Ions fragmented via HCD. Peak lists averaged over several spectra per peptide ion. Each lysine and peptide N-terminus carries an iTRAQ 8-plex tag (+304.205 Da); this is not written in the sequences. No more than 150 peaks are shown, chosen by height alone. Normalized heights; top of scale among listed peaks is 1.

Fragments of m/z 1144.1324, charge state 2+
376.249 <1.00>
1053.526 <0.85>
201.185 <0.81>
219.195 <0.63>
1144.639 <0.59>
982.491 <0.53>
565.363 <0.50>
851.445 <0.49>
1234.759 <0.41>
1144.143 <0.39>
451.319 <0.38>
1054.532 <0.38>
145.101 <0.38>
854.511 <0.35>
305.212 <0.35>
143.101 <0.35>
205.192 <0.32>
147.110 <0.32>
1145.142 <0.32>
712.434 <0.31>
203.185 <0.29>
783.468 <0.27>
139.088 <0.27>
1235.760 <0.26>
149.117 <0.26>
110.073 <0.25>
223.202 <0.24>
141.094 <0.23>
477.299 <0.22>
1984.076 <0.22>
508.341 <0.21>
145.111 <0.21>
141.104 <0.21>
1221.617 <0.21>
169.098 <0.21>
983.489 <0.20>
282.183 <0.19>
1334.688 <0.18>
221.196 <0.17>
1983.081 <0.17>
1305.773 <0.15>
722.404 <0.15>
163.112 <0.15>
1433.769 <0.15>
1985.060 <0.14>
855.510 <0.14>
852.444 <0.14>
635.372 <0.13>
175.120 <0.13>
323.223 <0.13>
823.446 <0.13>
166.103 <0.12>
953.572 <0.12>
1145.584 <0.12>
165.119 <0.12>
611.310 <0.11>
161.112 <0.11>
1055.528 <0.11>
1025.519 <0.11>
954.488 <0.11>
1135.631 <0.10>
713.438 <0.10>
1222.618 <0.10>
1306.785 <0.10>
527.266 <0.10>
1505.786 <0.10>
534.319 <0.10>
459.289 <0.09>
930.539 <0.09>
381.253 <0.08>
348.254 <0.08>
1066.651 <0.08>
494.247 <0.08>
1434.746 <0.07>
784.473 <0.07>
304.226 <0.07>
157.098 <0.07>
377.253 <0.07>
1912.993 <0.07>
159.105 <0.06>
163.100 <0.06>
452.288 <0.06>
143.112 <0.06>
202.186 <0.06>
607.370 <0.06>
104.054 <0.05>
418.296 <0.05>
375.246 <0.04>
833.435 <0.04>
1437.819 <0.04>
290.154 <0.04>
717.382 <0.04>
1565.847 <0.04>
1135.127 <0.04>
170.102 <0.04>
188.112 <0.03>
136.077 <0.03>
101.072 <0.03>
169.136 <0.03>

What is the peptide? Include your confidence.
ATGTSEMAPALVAAFGGK, 99%

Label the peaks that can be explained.
104.054  immonium M
141.104  int. AP-CO
169.098  int. AP
170.102  int. AP M+1
282.183  int. PAL
290.154  int. AAF
305.212  intact tag
348.254  a1+
376.249  b1+
377.253  b1+ M+1
381.253  int. PALV
451.319  y1+
452.288  int. PALVA
459.289  b2-H2O+
477.299  b2+
508.341  y2+
534.319  b3+
565.363  y3+
607.370  a4+
635.372  b4+
712.434  y4+
713.438  y4+ M+1
722.404  b5+
783.468  y5+
784.473  y5+ M+1
823.446  a6+
833.435  b6-H2O+
851.445  b6+
852.444  b6+ M+1
854.511  y6+
855.510  y6+ M+1
953.572  y7+
954.488  a7+
982.491  b7+
983.489  b7+ M+1
1025.519  a8+
1053.526  b8+
1054.532  b8+ M+1
1055.528  b8+ M+2
1066.651  y8+
1135.127  p-H2O++
1135.631  p-NH3++
1144.143  p++
1144.639  p++ M+1
1145.142  p++ M+2
1221.617  b10+
1222.618  b10+ M+1
1234.759  y10+
1235.760  y10+ M+1
1305.773  y11+
1306.785  y11+ M+1
1334.688  b11+
1433.769  b12+
1565.847  y13+

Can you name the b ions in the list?
b1, b2, b3, b4, b5, b6, b7, b8, b10, b11 and b12.

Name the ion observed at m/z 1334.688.
The signal at m/z 1334.688 is annotated b11+: the first 11 residues (ATGTSEMAPAL), charge 1+.

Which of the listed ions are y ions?
y1, y2, y3, y4, y5, y6, y7, y8, y10, y11 and y13.